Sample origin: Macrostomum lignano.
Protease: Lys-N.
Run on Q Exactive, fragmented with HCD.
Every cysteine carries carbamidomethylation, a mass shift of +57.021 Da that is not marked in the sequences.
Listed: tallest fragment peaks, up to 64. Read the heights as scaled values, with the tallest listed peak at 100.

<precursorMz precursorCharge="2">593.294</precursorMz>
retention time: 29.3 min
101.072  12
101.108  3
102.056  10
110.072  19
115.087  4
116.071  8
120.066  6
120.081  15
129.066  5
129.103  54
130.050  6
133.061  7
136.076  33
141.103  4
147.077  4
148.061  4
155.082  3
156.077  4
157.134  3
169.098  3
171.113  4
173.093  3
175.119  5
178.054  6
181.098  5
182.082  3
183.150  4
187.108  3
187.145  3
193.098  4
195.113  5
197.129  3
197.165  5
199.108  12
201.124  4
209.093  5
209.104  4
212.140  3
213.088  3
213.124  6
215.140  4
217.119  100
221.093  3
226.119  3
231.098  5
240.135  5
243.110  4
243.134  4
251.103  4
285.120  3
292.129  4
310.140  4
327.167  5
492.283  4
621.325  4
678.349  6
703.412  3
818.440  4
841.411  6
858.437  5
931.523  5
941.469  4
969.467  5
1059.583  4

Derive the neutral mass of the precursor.
1184.573 Da; that is (m/z − 1.00728) times 2.

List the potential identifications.
KSYIEGYQPT (near certain, 99%)

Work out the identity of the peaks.
101.072 Q immonium | 101.108 a1 | 102.056 y1-H2O | 120.066 y1 | 136.076 Y immonium | 199.108 b2-NH3 | 217.119 y2 | 327.167 y3-H2O | 492.283 b4 | 621.325 b5 | 678.349 b6 | 841.411 b7 | 941.469 a8 | 969.467 b8

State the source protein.
Elongation factor 1-beta (A0A1I8H1D8), residues 22 to 31; number of other genes with the same peptide: 4.